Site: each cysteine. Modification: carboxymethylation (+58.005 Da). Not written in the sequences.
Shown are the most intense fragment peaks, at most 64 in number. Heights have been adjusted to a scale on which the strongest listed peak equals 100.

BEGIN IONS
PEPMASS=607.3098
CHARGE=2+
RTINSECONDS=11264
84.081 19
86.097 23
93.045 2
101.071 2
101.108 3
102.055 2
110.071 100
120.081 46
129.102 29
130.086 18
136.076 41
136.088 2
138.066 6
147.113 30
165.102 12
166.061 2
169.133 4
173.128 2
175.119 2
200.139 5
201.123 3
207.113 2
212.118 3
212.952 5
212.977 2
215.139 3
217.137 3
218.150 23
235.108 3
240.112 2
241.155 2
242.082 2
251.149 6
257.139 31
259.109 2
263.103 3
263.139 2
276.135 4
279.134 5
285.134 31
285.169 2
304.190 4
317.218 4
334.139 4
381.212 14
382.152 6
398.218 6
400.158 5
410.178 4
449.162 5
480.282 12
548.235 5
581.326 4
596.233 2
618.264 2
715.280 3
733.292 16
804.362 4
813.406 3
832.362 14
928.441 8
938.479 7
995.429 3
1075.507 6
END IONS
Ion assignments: immonium K-NH3 (84.081) | immonium L/I (86.097) | immonium Q (101.071) | immonium K (101.108) | immonium E (102.055) | immonium F (120.081) | y1-H2O (129.102) | y1-NH3 (130.086) | immonium Y (136.076) | y1 (147.113) | b2-NH3 (259.109) | b2 (276.135) | y3 (317.218) | y4 (480.282) | y5 (581.326) | y8 (938.479)
Rank 1: FQDEITYGLK
Assignment confidence: 99%
Chemical formula: C56H84N12O18
Calculated mass: 1212.6027 Da
Precursor mass error: +2.0 ppm
Matched intensity: 39%
Measured neutral mass: 1212.605 Da
Stretches of unproven order: F1-Q2, D3-I5, G8-L9
Likely interfering peptide: HFDFADVYAK [z=2] - y2 (218.150) | b2 (285.134) | y3 (381.212) | b3 (400.158) | b5 (618.264) | b6 (733.292) | b7 (832.362) | y8 (928.441) | b8 (995.429) | y9 (1075.507)

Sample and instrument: The study covers Callithrix jacchus and Mus musculus. Experimental condition: health: normal; time: adult; extract: postsynaptic density fraction. Proteolysis: trypsin. Setup: Q Exactive HF-X, HCD.